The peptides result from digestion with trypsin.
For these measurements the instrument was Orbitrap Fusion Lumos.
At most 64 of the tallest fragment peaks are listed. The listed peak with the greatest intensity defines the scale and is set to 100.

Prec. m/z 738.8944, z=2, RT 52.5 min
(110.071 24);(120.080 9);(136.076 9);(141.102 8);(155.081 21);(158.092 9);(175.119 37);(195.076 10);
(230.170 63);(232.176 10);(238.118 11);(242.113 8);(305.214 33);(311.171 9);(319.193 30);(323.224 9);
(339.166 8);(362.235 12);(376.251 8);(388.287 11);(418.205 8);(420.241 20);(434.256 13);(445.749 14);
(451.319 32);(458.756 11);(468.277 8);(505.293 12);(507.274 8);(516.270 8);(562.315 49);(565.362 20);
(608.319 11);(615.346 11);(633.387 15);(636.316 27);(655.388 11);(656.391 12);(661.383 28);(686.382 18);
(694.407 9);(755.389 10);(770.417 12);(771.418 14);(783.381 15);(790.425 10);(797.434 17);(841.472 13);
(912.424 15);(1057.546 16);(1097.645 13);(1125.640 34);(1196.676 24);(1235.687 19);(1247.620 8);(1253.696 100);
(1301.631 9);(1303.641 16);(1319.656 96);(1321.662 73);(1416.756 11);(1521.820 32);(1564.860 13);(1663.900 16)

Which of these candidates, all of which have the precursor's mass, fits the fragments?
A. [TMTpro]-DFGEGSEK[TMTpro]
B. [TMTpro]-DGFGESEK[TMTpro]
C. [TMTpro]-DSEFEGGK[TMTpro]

C
Tally of matched b and y ions: 3 for A, 3 for B and 10 for C.

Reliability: 0.99
Peak identities: 305.214 [whole tag]; 451.319 [y1]; 636.316 [b3]; 420.241 [b1]; 565.362 [y3]; 1057.546 [y7]; 783.381 [b4]; 912.424 [b5]; 841.472 [y5]; 608.319 [a3]; 755.389 [a4]; 694.407 [y4]; 120.080 [F immonium]; 507.274 [b2]